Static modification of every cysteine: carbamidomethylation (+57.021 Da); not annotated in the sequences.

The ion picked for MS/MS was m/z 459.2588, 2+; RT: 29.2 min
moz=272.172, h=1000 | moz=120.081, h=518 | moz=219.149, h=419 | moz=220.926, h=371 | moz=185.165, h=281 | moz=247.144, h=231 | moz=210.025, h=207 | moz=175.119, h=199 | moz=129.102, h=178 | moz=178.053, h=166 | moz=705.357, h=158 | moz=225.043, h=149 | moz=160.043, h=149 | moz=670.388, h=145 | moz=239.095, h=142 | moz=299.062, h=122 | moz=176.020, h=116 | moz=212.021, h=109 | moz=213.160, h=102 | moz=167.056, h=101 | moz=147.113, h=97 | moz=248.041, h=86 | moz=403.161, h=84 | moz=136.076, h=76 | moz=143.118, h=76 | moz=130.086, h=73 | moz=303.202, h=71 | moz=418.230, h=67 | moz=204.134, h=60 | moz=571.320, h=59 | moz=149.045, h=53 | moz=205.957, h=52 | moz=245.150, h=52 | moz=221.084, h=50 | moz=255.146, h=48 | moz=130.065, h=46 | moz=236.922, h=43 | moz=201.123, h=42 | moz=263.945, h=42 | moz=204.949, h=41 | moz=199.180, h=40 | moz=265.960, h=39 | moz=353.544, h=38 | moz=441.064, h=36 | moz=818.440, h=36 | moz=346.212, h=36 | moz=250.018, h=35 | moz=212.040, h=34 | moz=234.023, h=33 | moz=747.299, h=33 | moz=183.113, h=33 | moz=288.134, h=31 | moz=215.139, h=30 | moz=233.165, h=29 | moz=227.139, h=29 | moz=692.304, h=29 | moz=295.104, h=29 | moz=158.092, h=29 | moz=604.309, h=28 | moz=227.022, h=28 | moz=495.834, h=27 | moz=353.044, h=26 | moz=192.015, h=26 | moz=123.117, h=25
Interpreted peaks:
  185.165 a2
  129.102 y1-H2O
  705.357 y6
  213.160 b2
  147.113 y1
  130.086 y1-NH3
  303.202 y3
  418.230 y4
  204.134 y2
  818.440 y7
  604.309 y5
Likeliest peptide: VLTWDVGK
Assignment confidence: 0.90
Modified residues: none
Calculated monoisotopic mass: 916.5018 Da
Error: +1.3 ppm
Cleavages seen: 7 of 7
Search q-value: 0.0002
Protein: AP-3 complex subunit mu-1 (AP3M1, Q9Y2T2)
Taxon: Homo sapiens
Neutral mass: 916.503 Da

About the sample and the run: This sample is of Homo sapiens origin. Sample details: material: oocyte (single cell); time: metaphase II; treatment: in vitro maturation. Digestion of the proteins employed trypsin. Precursors were fragmented using HCD; instrument: Q Exactive HF.